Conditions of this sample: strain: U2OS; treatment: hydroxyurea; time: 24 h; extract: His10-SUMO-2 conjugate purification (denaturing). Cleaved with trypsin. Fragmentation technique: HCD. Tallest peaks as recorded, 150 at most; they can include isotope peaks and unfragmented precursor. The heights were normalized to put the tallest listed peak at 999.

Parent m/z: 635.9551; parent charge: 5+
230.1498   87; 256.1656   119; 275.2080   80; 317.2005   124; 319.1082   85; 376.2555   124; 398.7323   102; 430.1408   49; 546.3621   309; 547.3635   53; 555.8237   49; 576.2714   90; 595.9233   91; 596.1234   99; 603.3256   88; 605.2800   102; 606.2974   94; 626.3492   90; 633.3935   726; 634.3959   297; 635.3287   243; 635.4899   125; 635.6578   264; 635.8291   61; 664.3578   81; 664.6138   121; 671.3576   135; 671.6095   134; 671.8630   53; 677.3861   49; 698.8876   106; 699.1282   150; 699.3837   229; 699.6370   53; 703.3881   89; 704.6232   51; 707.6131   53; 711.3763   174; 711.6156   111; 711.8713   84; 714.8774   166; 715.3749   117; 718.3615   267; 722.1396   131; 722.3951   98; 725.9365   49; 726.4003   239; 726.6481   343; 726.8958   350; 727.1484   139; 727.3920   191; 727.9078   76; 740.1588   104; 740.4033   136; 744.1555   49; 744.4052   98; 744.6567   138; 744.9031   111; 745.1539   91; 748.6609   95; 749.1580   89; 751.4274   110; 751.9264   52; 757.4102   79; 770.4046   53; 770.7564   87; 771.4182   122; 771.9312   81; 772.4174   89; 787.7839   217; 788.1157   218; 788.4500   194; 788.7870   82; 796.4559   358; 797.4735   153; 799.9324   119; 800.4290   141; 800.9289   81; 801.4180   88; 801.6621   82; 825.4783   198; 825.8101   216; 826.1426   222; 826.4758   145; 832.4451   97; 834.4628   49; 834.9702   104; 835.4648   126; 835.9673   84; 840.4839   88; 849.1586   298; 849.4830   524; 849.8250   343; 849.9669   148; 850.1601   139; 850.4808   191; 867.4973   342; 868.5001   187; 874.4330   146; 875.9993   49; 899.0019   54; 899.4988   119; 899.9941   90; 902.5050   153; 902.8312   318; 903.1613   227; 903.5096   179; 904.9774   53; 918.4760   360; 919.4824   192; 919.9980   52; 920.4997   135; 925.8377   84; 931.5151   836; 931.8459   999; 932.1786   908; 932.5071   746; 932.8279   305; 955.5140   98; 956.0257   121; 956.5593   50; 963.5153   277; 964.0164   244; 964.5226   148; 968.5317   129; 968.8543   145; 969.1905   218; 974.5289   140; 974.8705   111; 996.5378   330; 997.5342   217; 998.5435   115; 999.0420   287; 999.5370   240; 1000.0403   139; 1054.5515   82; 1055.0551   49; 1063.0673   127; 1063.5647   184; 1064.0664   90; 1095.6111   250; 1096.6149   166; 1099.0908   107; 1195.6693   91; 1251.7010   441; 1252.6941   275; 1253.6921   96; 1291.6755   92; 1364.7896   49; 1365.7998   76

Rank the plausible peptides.
LAAQSC[+57.0215]ALSLVRQLYHLGVVEAYSGLTKK
Est. probability: 99%
Next best: none

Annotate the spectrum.
256.1656 is b3 | 275.2080 is y2 | 317.2005 is y6(2+) | 319.1082 is int(SC[+57.0215]A) | 376.2555 is y3 | 398.7323 is y7(2+) | 546.3621 is y5 | 547.3635 is y5 M+1 | 626.3492 is y12(2+) | 633.3935 is y6 | 634.3959 is y6 M+1 | 751.4274 is y14(2+) | 751.9264 is y14(2+) M+1 | 787.7839 is y21(3+) | 788.1157 is y21(3+) M+1 | 788.4500 is y21(3+) M+2 | 788.7870 is y21(3+) M+3 | 796.4559 is y7 | 825.4783 is y22(3+) | 825.8101 is y22(3+) M+1 | 826.1426 is y22(3+) M+2 | 826.4758 is y22(3+) M+3 | 849.1586 is y23(3+) | 849.4830 is y8-H2O | 867.4973 is y8 | 868.5001 is y8 M+1 | 902.5050 is y24(3+) | 931.5151 is y25(3+) | 931.8459 is y25(3+) M+1 | 932.1786 is y25(3+) M+2 | 932.5071 is y25(3+) M+3 | 996.5378 is y9 | 997.5342 is y9 M+1 | 998.5435 is y9 M+2 | 1095.6111 is y10 | 1096.6149 is y10 M+1 | 1251.7010 is y12 | 1252.6941 is y12 M+1 | 1253.6921 is y12 M+2 | 1364.7896 is y13 | 1365.7998 is y13 M+1

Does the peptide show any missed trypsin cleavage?
Missed cleavage count: 2; located after R12 and K28.

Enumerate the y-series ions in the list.
y2, y3, y5, y6, y7, y8, y9, y10, y12, y13, y14, y21, y22, y23, y24 and y25.

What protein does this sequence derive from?
ATP-dependent RNA helicase A (DHX9, Q08211), residues 237 to 265.

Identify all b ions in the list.
b3.